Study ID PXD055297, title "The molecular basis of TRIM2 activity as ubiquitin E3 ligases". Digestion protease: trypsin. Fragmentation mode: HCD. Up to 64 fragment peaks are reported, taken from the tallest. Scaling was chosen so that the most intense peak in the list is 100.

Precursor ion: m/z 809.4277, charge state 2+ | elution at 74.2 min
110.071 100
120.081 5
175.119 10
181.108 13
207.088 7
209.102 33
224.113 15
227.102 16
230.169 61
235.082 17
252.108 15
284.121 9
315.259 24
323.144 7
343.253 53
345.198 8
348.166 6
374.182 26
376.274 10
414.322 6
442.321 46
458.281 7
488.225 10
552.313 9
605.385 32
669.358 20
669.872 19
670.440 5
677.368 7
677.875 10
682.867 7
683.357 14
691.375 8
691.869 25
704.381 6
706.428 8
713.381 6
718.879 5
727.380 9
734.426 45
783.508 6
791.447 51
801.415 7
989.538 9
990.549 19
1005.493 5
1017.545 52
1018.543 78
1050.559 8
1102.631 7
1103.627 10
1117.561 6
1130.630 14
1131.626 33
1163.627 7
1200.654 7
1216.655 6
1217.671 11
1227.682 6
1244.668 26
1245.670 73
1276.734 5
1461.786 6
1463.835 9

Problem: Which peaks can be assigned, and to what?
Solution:
374.182,y3
488.225,y4
343.253,b1
442.321,b2
605.385,b3
734.426,b4
791.447,b5
1017.545,b7
1130.630,b8
1244.668,b9
691.375,b10++
315.259,a1
414.322,a2
706.428,a4
1102.631,a8
181.108,internal HA-CO
209.102,internal HA
224.113,internal NH-CO
227.102,internal PE
252.108,internal NH
284.121,internal EGP
323.144,internal NHA
110.071,immonium H
120.081,immonium F
230.169,whole tag

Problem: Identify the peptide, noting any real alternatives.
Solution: [+229.1629]-IVYEGPELNHAF (near certain, 99%)